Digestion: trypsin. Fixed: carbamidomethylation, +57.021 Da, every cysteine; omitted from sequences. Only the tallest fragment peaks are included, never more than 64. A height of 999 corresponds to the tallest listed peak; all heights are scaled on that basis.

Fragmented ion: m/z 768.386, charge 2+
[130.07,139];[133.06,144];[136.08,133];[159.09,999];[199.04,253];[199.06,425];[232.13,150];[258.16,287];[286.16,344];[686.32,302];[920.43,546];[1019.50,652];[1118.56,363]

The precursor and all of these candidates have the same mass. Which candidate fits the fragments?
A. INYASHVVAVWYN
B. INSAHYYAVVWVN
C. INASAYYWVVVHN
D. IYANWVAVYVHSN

Candidate B. Ion matches (b and y): 2 for A, 6 for B, 1 for C and 1 for D.

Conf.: 0.99
Annotation:
133.06  y1
136.08  Imm-Y
159.09  Imm-W
232.13  y2
258.16  int(VW-CO)
286.16  int(VW)
686.32  b6
920.43  b8
1019.50  b9
1118.56  b10